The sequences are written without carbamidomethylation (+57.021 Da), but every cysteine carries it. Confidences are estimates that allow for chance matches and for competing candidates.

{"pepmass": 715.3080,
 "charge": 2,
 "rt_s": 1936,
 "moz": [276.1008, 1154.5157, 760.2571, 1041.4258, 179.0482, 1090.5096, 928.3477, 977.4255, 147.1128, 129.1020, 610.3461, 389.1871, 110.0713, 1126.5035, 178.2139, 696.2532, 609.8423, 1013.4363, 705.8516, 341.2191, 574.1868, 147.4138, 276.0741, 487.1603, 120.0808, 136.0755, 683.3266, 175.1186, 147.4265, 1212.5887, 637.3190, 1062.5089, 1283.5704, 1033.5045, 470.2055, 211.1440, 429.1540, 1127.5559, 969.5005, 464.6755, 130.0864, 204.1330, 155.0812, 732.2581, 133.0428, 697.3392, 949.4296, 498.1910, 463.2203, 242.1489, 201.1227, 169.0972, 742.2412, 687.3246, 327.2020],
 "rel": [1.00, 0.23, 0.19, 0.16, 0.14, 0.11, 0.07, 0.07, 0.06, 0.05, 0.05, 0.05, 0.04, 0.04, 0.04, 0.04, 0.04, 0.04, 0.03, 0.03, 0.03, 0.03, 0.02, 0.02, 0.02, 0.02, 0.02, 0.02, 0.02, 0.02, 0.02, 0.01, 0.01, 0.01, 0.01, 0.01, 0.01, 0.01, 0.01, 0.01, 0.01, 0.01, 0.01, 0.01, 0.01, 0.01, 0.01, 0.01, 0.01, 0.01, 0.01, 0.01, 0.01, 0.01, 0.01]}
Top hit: M(ox)DSHSGEPALLPC [99%]
PTMs: oxidation on M1
Molecular formula: C58H92N16O22S2
Calculated monoisotopic mass: 1428.6014 Da
Intensity explained: 78%
Bond coverage: 8 of 12
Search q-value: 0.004
Peptide ends: one end was not made by the enzyme
Fragment annotation: 179.0482 [y(1)], 276.1008 [y(2)], 389.1871 [y(3)], 487.1603 [b(4)], 574.1868 [b(5)], 760.2571 [b(7)], 429.1540 [b(8)++], 928.3477 [b(9)], 464.6755 [b(9)++], 1041.4258 [b(10)], 1154.5157 [b(11)], 1062.5089 [y(10)-H2O], 696.2532 [b(7)-CH4SO], 742.2412 [b(7)-H2O], 977.4255 [b(10)-CH4SO], 1090.5096 [b(11)-CH4SO], 732.2581 [a(7)], 1013.4363 [a(10)], 1126.5035 [a(11)], 169.0972 [internal PA], 211.1440 [internal LP], 110.0713 [imm H], 133.0428 [imm C(cam)]

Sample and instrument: The sample: run type: standard; material: synthetic tryptic peptide pool. Data were collected with HCD fragmentation on Orbitrap Fusion ETD. Source: synthetic peptides.